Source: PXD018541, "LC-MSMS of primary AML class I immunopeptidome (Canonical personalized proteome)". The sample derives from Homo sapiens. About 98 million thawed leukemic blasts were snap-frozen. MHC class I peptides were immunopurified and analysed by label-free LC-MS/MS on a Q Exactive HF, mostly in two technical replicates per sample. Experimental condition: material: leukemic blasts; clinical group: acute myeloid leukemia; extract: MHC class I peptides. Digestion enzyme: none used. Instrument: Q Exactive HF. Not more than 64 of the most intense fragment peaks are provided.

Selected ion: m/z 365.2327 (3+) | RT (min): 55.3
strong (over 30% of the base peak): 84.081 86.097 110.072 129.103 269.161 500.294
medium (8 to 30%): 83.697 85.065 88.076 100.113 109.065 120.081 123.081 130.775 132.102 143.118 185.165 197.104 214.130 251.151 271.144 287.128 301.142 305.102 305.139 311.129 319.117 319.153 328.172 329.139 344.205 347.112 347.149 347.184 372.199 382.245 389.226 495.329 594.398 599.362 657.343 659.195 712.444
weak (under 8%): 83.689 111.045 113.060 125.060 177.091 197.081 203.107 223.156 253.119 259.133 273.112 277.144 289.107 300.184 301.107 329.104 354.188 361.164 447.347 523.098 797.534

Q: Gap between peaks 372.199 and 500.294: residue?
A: Between the peaks lies a gap of 128.095, matching lysine (K), for which the residue mass is 128.095.

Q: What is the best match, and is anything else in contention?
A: GRGTKVILHL 0.99

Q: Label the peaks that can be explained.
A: [(86.097, "Imm-L/I"), (110.072, "Imm-H"), (269.161, "y2"), (500.294, "b5"), (84.081, "Imm-K-NH3"), (251.151, "y2-H2O"), (382.245, "y3"), (495.329, "y4"), (132.102, "y1"), (372.199, "b4"), (344.205, "a4"), (599.362, "b6"), (594.398, "y5"), (712.444, "b7"), (214.130, "b2"), (197.104, "b2-NH3"), (354.188, "b4-H2O"), (300.184, "b6^2")]

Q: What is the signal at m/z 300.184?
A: m/z 300.184 corresponds to b6^2, i.e. the first 6 residues (GRGTKV), charge 2+.

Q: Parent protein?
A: Heat shock protein HSP 90-alpha A2 (HSP90AA2P, Q14568), residues 181 to 190 (not unique: other genes encoding it, 3).